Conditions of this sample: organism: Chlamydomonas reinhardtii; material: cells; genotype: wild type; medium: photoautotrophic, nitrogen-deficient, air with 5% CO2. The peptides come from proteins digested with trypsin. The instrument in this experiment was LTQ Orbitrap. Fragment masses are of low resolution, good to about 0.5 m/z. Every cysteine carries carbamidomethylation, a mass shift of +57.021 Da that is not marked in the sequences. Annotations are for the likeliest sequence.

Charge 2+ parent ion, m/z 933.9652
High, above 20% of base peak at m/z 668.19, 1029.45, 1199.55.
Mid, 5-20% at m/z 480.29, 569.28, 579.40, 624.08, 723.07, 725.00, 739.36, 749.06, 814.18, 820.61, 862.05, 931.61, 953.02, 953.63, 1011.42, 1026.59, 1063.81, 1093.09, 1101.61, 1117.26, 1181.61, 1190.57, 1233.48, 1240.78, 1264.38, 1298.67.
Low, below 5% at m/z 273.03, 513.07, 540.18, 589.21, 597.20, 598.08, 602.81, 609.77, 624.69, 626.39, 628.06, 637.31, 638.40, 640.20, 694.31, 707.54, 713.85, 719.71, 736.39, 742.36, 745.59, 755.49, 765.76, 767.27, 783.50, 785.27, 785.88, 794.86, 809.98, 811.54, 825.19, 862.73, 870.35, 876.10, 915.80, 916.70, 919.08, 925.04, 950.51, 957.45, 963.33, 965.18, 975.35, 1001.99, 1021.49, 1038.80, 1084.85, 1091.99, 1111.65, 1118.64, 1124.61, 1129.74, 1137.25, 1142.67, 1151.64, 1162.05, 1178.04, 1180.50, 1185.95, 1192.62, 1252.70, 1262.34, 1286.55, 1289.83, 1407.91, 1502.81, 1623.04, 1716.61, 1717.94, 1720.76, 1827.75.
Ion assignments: 480.29 [y4]; 569.28 [b6]; 579.40 [y5]; 668.19 [b7]; 707.54 [b8-18]; 820.61 [b9-18]; 931.61 [y9-98]; 1011.42 [y9-18]; 1029.45 [y9]; 1101.61 [y11-98]; 1124.61 [y10-18]; 1181.61 [y11-18]; 1190.57 [b13-98]; 1199.55 [y11]; 1289.83 [b14-98]; 1298.67 [y12]; 1502.81 [b15]; 1623.04 [b17-98]; 1720.76 [b17]
Plausible peptides:
  AAVVDLVGLPS[+79.9663]GEVDAFK	99%
Modified residues: phosphorylation on S11; Elemental formula: C81H132N19O29P; Monoisotopic mass: 1865.9176 Da; Mass error: -0.9 ppm; Explained intensity: 46%; Backbone bonds with an ion: 7 of 17; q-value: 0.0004